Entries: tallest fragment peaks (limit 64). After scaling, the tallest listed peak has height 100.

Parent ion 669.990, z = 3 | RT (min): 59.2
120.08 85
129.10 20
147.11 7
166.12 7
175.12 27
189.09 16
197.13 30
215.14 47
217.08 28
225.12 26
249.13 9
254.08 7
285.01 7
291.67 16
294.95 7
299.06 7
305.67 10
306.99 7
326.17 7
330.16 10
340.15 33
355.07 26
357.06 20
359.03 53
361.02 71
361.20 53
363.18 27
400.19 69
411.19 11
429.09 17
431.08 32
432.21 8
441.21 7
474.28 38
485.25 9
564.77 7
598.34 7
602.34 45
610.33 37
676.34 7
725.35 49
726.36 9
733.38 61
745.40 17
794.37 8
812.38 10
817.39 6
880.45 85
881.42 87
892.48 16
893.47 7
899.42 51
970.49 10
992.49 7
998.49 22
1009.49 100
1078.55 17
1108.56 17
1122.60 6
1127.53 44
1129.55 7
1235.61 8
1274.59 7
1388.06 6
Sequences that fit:
- RENPLDSSVEFMQIWR isolated at M+1	highly likely
PTMs: none; Theoretical neutral mass: 2005.9680 Da; Backbone bonds with an ion: 13 of 15; Organism: Homo sapiens; Residues the ladder does not order: R1-N3
Assigned peaks:
- y(7)+, 1009.49
- b(8)-H2O+, 881.42
- immonium F, 120.08
- y(6)+, 880.45
- b(3)+, 400.19
- y(5)+, 733.38
- y(2)+, 361.20
- b(8)+, 899.42
- b(6)+, 725.35
- y(4)+, 602.34
- b(10)+, 1127.53
- y(3)+, 474.28
- b(5)+, 610.33
- y(1)+, 175.12
- b(6)++, 363.18
- b(9)+, 998.49
- y(8)+, 1108.56
- b(5)++, 305.67
- b(7)+, 812.38
- a(9)+, 970.49
- b(4)++, 249.13
- b(7)-H2O+, 794.37
- PLD internal, 326.17
- b(8)-H2O++, 441.21
- b(11)+, 1274.59

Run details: In terms of species, the sample is from Homo sapiens. The digestion used trypsin. These are HCD spectra.